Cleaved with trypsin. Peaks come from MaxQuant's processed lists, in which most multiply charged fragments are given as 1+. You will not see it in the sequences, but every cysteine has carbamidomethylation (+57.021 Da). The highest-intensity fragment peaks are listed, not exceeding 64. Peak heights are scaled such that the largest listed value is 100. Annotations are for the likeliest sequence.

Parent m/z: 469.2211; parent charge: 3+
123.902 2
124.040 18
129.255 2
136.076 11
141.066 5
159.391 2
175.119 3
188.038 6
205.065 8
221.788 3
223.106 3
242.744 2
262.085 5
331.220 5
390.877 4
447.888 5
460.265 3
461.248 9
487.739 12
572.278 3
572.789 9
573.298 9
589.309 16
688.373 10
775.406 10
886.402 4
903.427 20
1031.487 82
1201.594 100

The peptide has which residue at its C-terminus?
R, that is, arginine.

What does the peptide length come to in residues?
Number of residues: 14.

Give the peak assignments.
175.119 -> y1; 331.220 -> y2; 460.265 -> y3; 589.309 -> y4; 903.427 -> y8; 487.739 -> y9(2+); 1031.487 -> y10; 572.789 -> y11(2+); 1201.594 -> y12; 205.065 -> b2; 262.085 -> b3; 572.278 -> y4-17; 886.402 -> y8-17; 141.066 -> b2-64; 447.888 -> prec-64(3+)

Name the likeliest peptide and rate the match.
GM[Oxidation]GLGAGGAEEERR
Confidence in the match: 0.99

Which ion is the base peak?
The annotation at m/z 1201.594 is y12, which stands for the last 12 residues (GLGAGGAEEERR), charge 1+.